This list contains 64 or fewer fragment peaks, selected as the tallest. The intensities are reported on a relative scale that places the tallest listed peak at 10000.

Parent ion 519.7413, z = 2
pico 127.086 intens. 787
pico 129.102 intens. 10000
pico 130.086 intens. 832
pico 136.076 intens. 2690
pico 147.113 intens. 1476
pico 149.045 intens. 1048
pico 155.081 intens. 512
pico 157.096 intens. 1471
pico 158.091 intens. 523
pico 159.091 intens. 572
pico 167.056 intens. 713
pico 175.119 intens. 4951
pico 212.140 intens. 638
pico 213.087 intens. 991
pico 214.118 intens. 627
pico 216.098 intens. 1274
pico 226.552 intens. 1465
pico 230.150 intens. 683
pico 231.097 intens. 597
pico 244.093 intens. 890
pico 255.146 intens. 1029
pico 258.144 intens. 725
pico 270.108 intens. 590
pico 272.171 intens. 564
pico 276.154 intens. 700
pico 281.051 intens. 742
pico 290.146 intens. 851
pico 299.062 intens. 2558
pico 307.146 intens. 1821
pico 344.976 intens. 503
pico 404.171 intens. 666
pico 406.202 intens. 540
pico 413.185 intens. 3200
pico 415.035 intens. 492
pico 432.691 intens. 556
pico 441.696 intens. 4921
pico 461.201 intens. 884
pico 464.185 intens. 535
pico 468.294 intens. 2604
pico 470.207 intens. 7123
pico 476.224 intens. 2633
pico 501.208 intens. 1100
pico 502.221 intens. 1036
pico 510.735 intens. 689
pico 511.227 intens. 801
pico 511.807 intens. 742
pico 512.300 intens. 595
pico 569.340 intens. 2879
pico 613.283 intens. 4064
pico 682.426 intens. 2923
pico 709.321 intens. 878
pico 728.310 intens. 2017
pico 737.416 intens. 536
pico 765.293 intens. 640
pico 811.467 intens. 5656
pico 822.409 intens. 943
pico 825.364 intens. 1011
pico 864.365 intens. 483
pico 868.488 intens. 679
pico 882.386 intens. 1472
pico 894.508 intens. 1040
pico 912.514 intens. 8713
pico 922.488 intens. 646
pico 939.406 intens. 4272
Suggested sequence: VGGPDHWDR, 99%
PTMs: none | Molecular formula: C45H63N15O14 | Theoretical neutral mass: 1037.4679 Da | Backbone bonds with an ion: 8 of 8 | Organism: Fervidobacterium pennivorans | Observed mass: 1037.468 Da | Cleavage: one end was not made by the enzyme | Residues the ladder does not order: none
Identified fragments: int(GP-CO) = 127.086, a2 = 129.102, int(GP) = 155.081, b2 = 157.096, y1-NH3 = 158.091, W immonium = 159.091, y1 = 175.119, int(PD) = 213.087, b3 = 214.118, int(GPD) = 270.108, y2 = 290.146, y4²⁺ = 307.146, y6²⁺ = 413.185, y7²⁺ = 441.696, y8-H2O²⁺ = 461.201, y8²⁺ = 470.207, y3 = 476.224, precursor-H2O²⁺ = 510.735, precursor-NH3²⁺ = 511.227, y4 = 613.283, y5 = 728.310, y6 = 825.364, b8 = 864.365, y7 = 882.386, y8 = 939.406

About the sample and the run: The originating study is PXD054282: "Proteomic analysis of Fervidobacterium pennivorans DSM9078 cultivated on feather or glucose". Sample: Fervidobacterium pennivorans DSM 9078. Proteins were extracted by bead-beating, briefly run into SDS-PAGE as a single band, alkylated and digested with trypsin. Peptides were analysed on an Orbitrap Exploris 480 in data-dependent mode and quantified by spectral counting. Conditions of this sample: strain: DSM 9078; genome: CP003260. Digestion protease: trypsin. Spectra were acquired on Orbitrap Exploris 480.